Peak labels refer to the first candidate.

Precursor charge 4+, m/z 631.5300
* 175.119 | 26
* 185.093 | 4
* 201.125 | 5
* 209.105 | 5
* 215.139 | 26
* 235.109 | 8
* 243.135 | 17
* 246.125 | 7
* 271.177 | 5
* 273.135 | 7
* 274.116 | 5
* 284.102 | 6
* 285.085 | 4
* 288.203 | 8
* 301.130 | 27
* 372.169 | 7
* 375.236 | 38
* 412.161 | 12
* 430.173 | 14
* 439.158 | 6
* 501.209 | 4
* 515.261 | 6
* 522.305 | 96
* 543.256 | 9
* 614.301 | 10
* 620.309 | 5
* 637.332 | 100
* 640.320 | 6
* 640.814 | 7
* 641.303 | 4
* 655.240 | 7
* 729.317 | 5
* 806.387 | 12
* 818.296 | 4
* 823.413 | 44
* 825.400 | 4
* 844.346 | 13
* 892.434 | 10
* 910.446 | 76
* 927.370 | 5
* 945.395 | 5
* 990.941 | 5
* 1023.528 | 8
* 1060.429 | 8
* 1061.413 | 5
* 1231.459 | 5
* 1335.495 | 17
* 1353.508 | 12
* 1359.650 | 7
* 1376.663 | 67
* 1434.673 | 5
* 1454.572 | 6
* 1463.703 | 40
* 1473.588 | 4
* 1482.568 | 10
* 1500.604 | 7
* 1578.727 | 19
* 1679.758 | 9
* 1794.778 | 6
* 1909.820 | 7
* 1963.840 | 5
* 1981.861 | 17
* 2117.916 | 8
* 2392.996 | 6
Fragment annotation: no assignments
Interpretation: none found

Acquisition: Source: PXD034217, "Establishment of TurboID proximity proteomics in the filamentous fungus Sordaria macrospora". organism=Sordaria macrospora. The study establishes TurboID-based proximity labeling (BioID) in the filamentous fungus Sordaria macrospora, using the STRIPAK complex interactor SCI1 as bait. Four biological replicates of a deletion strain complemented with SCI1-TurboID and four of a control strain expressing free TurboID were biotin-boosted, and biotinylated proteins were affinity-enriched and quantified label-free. Sample details: material: mycelium; medium: Sordaria Westergaard's medium with 50 nM biotin and 40 mg/L arginine; time: 4 days growth; treatment: biotin boost 10 µM, 30 min; extract: biotin affinity purification (Strep-Tactin). Protein digestion was performed with trypsin. The experiment used Q Exactive HF as its mass spectrometer. Processing: isotope clusters collapsed and converted to charge 1; other peaks left as measured.